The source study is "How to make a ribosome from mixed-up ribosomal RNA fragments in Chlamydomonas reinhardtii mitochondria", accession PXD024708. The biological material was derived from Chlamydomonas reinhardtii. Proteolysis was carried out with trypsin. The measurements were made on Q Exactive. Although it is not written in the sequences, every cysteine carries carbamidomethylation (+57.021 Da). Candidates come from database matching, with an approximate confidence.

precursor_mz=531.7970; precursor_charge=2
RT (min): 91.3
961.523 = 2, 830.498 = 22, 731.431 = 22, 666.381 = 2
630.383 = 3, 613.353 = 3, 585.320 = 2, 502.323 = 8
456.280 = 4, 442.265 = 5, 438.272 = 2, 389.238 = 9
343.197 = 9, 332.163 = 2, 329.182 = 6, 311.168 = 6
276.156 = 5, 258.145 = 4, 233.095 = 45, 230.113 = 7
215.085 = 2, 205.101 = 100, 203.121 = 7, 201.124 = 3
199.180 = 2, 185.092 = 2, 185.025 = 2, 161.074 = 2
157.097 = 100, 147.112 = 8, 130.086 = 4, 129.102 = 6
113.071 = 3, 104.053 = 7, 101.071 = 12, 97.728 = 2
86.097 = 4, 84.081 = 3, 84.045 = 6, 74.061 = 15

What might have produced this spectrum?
{"TMVTQLLEK": 0.99}

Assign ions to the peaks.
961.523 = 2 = ?, 830.498 = 22 = y7, 731.431 = 22 = y6, 666.381 = 2 = ?
630.383 = 3 = y5, 613.353 = 3 = y5-NH3, 585.320 = 2 = ?, 502.323 = 8 = y4
456.280 = 4 = internal TQLL, 442.265 = 5 = internal VTQL, 438.272 = 2 = ?, 389.238 = 9 = y3
343.197 = 9 = internal TQL, 332.163 = 2 = b3, 329.182 = 6 = internal VTQ, 311.168 = 6 = ?
276.156 = 5 = y2, 258.145 = 4 = y2-H2O, 233.095 = 45 = b2, 230.113 = 7 = internal TQ
215.085 = 2 = b2-H2O, 205.101 = 100 = a2, 203.121 = 7 = ?, 201.124 = 3 = internal VT
199.180 = 2 = ?, 185.092 = 2 = ?, 185.025 = 2 = ?, 161.074 = 2 = ?
157.097 = 100 = ?, 147.112 = 8 = y1, 130.086 = 4 = y1-NH3, 129.102 = 6 = y1-H2O
113.071 = 3 = ?, 104.053 = 7 = immonium M, 101.071 = 12 = immonium Q, 97.728 = 2 = ?
86.097 = 4 = immonium L/I, 84.081 = 3 = immonium K-NH3, 84.045 = 6 = immonium E-H2O, 74.061 = 15 = a1